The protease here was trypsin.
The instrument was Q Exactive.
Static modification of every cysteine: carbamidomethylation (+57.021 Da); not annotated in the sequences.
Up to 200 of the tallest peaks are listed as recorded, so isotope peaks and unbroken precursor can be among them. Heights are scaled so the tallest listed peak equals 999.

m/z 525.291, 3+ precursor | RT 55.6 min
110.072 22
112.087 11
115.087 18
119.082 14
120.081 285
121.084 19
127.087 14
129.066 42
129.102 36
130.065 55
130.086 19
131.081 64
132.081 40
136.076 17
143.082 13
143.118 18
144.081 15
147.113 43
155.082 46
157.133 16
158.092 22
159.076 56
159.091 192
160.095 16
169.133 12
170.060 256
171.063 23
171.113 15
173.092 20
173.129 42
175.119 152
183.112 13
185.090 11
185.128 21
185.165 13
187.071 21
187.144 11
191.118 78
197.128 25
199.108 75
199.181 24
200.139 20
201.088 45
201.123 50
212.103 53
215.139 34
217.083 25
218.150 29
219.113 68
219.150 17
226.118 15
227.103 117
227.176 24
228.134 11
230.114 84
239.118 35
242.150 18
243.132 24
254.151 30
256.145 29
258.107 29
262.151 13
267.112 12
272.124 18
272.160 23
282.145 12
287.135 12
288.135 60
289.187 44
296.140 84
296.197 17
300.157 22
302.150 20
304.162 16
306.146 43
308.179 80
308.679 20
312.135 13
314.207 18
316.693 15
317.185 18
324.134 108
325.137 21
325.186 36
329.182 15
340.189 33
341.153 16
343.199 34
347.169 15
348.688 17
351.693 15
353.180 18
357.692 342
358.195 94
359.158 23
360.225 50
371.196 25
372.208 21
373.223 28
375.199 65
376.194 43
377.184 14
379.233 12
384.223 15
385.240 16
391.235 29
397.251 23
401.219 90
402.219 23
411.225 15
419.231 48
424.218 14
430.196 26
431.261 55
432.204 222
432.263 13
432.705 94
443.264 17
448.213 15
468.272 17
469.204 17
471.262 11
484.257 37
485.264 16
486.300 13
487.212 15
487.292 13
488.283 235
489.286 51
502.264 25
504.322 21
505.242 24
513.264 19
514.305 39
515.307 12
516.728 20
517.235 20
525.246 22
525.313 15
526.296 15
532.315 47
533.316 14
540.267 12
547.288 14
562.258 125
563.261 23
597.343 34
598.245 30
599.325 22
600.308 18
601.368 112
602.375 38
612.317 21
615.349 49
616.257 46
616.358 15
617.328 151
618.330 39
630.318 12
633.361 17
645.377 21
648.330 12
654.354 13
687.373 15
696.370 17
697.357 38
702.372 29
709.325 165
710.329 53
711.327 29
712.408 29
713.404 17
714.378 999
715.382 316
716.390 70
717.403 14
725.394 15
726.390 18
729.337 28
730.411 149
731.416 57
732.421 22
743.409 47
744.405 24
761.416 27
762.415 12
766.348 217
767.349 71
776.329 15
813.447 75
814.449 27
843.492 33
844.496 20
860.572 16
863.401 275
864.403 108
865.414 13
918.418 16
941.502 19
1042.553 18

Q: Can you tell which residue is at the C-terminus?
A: Arginine, R.

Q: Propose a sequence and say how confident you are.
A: FASILTQVPELAER
ID confidence: 99%
Competing matches: n/a

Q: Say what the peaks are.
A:
714.378: y6
357.692: y6^2
715.382: y6 M+1
120.081: imm. F
488.283: y4
175.119: y1
617.328: y5
227.103: int(PE)
358.195: y6^2 M+1
401.219: b4-H2O
230.114: int(TQ)
191.118: a2
813.447: y7
199.108: int(PE-CO)
716.390: y6 M+2
219.113: b2
375.199: y3
131.081: int(AS-CO)
288.135: b3-H2O
159.076: int(AS)
212.103: int(TQ-H2O)
489.286: y4 M+1
201.123: int(SI)
615.349: b6-H2O
419.231: b4
743.409: b7-H2O
532.315: b5
201.088: int(AE)
306.146: b3
173.129: int(SI-CO)
618.330: y5 M+1
514.305: b5-H2O
697.357: y6-NH3
325.186: int(QVP)
215.139: int(LT)
343.199: int(LTQ)
340.189: int(PEL)
254.151: int(ASI-H2O)
391.235: a4
814.449: y7 M+1
761.416: b7
197.128: int(VP)
227.176: int(IL)
243.132: int(EL)
199.181: int(IL-CO)
402.219: b4-H2O M+1
272.160: int(ASI)
158.092: y1-NH3
300.157: y5-H2O^2
185.128: int(LA)
504.322: a5
173.092: int(AE-CO)
200.139: int(QV-CO)
941.502: y8
121.084: imm. F M+1
513.264: y9-NH3^2
314.207: int(SIL)
1042.553: y9
348.688: y6-H2O^2
696.370: y6-H2O
296.197: int(SIL-H2O)
633.361: b6
157.133: int(LA-CO)
304.162: y2
329.182: int(TQV)
411.225: int(PELA)
616.358: b6-H2O M+1
533.316: b5 M+1
183.112: int(SI-H2O)
540.267: int(PELAE)
762.415: b7 M+1
169.133: int(VP-CO)
287.135: y2-NH3
515.307: b5-H2O M+1
112.087: imm. R-NH3
187.144: int(LT-CO)
228.134: int(QV)
471.262: y8^2

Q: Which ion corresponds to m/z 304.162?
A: The ion observed at m/z 304.162 is y2. It represents the last 2 residues (ER), charge 1+.